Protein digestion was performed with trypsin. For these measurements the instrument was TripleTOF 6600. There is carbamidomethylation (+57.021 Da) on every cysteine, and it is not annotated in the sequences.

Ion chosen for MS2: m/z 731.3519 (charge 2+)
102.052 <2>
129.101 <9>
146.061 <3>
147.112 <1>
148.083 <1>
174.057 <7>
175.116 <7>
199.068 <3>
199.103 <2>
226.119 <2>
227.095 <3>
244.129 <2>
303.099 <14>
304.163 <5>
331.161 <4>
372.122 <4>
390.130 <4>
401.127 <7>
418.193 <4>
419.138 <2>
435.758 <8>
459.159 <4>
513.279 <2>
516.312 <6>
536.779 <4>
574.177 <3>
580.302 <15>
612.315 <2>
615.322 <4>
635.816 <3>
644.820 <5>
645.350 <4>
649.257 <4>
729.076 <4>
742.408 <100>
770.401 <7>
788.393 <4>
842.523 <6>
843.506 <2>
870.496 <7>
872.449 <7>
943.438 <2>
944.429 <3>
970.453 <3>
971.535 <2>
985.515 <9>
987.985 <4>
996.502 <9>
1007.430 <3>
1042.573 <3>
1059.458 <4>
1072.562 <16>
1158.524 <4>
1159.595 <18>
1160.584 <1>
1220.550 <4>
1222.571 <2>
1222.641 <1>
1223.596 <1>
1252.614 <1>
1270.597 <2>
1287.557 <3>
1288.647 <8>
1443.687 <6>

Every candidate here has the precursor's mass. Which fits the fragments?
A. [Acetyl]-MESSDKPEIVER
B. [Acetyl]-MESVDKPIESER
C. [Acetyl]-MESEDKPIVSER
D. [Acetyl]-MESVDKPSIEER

Answer A: [Acetyl]-MESSDKPEIVER. A count of matched b and y ions gives 20 for A, 13 for B, 13 for C and 13 for D.

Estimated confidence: near certain
Marked peaks: 146.061 (a1), 174.057 (b1), 175.116 (y1), 244.129 (int. DK), 303.099 (b2), 304.163 (y2), 331.161 (int. SDK), 372.122 (b3-H2O), 390.130 (b3), 418.193 (int. SSDK), 419.138 (int. ESSD), 435.758 (y7++), 459.159 (b4-H2O), 516.312 (y4), 536.779 (y9++), 574.177 (b5-H2O), 580.302 (y10++), 635.816 (y11-H2O++), 644.820 (y11++), 645.350 (y5), 742.408 (y6), 870.496 (y7), 985.515 (y8), 1059.458 (b9), 1072.562 (y9), 1158.524 (b10), 1159.595 (y10), 1270.597 (y11-H2O), 1287.557 (b11), 1288.647 (y11)